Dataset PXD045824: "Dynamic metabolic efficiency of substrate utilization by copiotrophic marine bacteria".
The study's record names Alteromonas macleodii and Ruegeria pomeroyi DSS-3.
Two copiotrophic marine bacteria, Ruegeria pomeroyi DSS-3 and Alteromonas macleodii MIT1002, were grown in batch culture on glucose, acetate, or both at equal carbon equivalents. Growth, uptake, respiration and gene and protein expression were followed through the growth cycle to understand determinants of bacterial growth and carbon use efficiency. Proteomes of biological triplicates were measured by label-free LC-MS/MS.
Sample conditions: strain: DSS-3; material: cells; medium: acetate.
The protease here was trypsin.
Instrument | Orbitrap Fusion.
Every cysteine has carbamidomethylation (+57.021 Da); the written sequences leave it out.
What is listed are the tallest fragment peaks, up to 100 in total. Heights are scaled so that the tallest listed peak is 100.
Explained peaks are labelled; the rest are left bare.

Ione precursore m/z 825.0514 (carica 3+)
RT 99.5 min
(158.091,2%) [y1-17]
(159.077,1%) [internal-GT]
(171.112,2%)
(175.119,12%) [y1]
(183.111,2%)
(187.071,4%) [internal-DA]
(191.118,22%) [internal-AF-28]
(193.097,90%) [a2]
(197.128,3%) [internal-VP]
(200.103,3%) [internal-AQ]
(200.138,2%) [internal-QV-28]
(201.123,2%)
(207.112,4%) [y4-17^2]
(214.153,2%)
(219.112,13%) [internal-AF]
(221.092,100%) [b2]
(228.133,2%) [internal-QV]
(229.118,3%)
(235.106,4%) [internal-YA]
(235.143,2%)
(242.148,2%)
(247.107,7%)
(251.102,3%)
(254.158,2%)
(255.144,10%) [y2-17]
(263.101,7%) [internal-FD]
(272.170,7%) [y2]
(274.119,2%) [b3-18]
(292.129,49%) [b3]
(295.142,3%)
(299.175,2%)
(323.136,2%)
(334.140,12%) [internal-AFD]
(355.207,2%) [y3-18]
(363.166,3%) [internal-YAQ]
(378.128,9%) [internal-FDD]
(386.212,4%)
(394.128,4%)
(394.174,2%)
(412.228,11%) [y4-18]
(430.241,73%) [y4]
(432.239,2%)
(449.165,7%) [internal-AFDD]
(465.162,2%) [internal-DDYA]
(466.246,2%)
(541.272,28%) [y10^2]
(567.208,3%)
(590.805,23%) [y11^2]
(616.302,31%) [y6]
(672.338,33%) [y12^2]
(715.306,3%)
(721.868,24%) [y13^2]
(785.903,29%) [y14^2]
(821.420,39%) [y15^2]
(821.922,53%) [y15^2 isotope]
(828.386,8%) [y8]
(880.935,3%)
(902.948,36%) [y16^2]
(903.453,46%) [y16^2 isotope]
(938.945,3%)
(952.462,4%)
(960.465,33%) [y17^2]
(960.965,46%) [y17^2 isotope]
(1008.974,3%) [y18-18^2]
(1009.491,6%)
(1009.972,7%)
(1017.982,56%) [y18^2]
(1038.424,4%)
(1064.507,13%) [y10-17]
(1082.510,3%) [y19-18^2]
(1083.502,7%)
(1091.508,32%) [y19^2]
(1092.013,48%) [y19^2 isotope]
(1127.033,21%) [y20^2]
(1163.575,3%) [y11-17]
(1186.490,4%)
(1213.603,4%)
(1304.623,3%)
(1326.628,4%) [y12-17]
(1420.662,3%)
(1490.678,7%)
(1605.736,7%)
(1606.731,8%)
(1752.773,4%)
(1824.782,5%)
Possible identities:
1. GYAFDDYAQVYVPRPDADGTPR	very high, 99%
Monoisotopic mass: 2472.1346 Da; Cleavages seen: 16 of 21; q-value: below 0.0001; Protein match: Phosphonate monoester hydrolase, putative (SPOA0390, Q5LKJ1); Location: 150-171; Taxon: Ruegeria pomeroyi; Order taken from the database: G1-Y2, P13-R14, P15-D16, A17-D18, G19-T20